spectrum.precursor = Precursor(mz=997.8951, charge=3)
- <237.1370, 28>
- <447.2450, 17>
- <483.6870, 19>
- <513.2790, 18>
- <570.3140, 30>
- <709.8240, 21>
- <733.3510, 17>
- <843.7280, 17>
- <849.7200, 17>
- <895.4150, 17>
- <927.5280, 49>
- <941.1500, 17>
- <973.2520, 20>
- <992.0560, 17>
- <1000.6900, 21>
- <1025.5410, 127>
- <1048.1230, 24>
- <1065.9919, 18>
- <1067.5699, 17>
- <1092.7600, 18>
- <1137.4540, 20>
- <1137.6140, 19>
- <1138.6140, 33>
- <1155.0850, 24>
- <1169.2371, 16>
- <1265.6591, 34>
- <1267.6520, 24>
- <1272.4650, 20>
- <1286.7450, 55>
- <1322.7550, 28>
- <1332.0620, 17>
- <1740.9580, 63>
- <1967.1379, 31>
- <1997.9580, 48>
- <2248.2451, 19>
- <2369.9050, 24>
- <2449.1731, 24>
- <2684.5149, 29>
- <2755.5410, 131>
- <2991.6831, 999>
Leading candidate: VHANPLLIDVVTYLVALIPEPSAQQLR + a sodium ion in place of a proton (+21.982 Da) (site open) (40%) or anything else (60%)
Measured neutral mass: 2990.663 Da
Fragment ions: 2991.6831 = precursor; 2755.5410 = y25; 1025.5410 = y9; 1740.9580 = b16; 927.5280 = b17^2+; 1138.6140 = y10; 1967.1379 = b18; 2684.5149 = y24; 1322.7550 = y12; 237.1370 = b2; 513.2790 = y9^2+; 1067.5699 = y19^2+

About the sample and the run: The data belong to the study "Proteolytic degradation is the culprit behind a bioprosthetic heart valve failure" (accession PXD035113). Sampled organism(s): Homo sapiens. The digest was prepared with trypsin. Note that the instrument was maXis.